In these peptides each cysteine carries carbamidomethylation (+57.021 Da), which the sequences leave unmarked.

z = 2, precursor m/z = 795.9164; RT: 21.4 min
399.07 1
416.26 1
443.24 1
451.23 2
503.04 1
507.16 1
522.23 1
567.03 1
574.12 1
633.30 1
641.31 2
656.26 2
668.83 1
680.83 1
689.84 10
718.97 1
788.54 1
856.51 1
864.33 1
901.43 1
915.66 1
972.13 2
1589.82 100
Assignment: LVPPPADSAAPDRER (prob. 60%)
Observed mass: 1589.818 Da
Interpreted peaks: y3-NH3 (443.24) | y8 2+ (451.23) | y12 2+ (641.31) | y13-H2O 2+ (680.83) | y13 2+ (689.84) | y8 (901.43)

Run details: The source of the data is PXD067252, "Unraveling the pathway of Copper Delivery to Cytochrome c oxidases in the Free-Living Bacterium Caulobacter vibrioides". This sample is of Caulobacter vibrioides NA1000 origin. Sample conditions: strain: NA1000; material: whole cells. The peptides come from proteins digested with trypsin. MS/MS acquired on timsTOF Pro.